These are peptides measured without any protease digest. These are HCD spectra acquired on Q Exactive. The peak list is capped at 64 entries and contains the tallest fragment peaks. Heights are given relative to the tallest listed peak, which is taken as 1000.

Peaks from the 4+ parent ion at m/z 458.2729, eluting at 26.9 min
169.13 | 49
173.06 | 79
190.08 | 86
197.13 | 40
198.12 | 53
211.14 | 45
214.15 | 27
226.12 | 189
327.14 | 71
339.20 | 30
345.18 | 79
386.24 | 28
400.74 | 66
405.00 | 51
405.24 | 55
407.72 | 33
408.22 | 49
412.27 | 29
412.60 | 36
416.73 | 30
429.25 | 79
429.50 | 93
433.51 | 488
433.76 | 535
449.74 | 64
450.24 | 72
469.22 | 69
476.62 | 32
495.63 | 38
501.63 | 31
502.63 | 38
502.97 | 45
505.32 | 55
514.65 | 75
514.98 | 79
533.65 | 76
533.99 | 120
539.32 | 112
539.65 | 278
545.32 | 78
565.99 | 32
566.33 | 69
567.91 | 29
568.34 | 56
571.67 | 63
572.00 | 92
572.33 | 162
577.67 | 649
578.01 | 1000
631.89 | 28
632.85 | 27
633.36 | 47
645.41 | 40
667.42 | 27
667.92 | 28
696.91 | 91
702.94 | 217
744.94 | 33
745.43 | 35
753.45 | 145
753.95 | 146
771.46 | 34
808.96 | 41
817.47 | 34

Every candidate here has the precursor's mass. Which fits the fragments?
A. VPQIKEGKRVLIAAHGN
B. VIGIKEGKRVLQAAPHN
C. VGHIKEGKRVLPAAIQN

Choose A, VPQIKEGKRVLIAAHGN. Ion matches (b and y): 12 for A, 1 for B and 1 for C.

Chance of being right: 0.99
Interpreted peaks:
m/z 169.13: a2
m/z 173.06: y2-NH3
m/z 190.08: y2
m/z 197.13: b2
m/z 327.14: y3
m/z 339.20: b6-H2O++
m/z 433.51: y16++++
m/z 433.76: y16++++ isotope
m/z 469.22: y5
m/z 502.63: y14+++
m/z 502.97: y14+++ isotope
m/z 545.32: y15+++
m/z 568.34: y11++
m/z 577.67: y16+++
m/z 578.01: y16+++ isotope
m/z 632.85: y12++
m/z 696.91: y13++
m/z 744.94: y14-NH3++
m/z 753.45: y14++
m/z 753.95: y14++ isotope
m/z 808.96: y15-NH3++
m/z 817.47: y15++